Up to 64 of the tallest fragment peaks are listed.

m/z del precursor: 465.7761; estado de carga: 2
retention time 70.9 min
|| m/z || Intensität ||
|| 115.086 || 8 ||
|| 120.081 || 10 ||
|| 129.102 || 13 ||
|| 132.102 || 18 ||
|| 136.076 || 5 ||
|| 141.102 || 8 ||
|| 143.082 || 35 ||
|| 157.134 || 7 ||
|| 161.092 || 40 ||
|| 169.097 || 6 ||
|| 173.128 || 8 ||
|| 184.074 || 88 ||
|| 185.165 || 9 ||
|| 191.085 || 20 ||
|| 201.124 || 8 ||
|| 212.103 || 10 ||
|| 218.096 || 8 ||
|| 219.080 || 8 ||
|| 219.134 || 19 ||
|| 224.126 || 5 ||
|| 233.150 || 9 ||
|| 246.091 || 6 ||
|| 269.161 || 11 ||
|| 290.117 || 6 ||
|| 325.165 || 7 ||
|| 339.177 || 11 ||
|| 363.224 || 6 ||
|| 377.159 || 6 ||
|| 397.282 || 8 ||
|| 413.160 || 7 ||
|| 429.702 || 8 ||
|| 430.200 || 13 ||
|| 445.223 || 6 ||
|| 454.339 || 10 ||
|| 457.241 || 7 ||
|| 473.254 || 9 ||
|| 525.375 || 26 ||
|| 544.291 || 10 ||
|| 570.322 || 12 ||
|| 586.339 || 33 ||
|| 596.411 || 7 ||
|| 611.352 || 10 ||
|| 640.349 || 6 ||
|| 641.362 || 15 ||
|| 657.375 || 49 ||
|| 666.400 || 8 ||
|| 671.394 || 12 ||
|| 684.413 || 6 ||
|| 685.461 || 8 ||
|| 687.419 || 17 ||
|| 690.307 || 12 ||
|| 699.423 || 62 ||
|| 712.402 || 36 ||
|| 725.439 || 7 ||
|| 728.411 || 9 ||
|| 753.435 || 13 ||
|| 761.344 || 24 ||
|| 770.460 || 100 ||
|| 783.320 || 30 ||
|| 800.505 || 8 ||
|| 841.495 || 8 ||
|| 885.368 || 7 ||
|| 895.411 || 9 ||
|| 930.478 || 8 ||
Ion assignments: 161.092 is y2, 685.461 is y7, 246.091 is b2, 473.254 is b4, 586.339 is b5, 699.423 is b6, 770.460 is b7, 841.495 is b8, 143.082 is y2-H2O, 753.435 is b7-NH3, 218.096 is a2, 397.282 is int(VLLA), 454.339 is int(KVLL)
First choice: NMKVLLAAA
Certainty: 99%
Elemental formula: C41H75N11O11S
Mass error: +0.9 ppm
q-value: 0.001
Organism: Homo sapiens
Precursor neutral mass: 929.538 Da

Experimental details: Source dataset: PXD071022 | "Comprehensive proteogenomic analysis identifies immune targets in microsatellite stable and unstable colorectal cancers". The sample material stems from Homo sapiens. The sample: material: primary tumor tissue (colon); clinical group: colorectal adenocarcinoma; extract: HLA class I peptides (W6/32 immunoprecipitation). Prep note: protease digestion skipped. Analysis was carried out on Orbitrap Ascend.